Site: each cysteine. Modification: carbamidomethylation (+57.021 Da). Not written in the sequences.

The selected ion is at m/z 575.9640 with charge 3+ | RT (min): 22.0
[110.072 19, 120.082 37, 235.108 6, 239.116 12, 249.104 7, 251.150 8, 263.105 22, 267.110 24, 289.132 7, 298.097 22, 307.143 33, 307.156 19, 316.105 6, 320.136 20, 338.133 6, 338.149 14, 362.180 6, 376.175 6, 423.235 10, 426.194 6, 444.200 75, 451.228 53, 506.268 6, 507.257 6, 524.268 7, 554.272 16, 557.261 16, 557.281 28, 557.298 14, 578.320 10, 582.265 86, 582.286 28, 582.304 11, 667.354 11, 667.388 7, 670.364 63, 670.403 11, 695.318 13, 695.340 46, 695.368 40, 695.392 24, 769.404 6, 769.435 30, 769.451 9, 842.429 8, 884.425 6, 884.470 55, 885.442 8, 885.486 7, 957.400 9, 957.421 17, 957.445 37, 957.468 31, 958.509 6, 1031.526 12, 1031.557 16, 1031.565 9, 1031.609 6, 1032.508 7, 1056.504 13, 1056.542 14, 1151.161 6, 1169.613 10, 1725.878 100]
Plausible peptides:
  HEALMLFDVLLHCK 50%
  HEALMLFDVLIHCK 50%
Mass alone cannot separate the I and L versions.
Peak labels, taking the likeliest candidate:
- 1725.878: parent
- 582.265: b(5)
- 444.200: y(3)
- 670.364: y(5)
- 884.470: y(7)
- 451.228: b(4)
- 695.368: b(6)
- 120.082: imm(F)
- 957.445: b(8)
- 307.143: y(2)
- 769.435: y(6)
- 557.281: y(4)
- 267.110: b(2)
- 298.097: internal HC
- 320.136: b(3)-H2O
- 110.072: imm(H)
- 554.272: a(5)
- 338.149: b(3)
- 1056.504: b(9)
- 1031.526: y(8)
- 239.116: a(2)
- 667.354: a(6)
- 423.235: a(4)
- 1169.613: b(10)
- 842.429: b(7)
- 251.150: internal LH
- 289.132: y(2)-H2O
- 507.257: y(8)-H2O 2+

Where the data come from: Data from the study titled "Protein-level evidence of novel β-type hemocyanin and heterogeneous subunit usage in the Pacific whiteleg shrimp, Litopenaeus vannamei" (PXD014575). The sample was taken from Penaeus vannamei. Sample conditions: material: hemolymph. enzyme=trypsin. The experiment used TripleTOF 5600 as its mass spectrometer.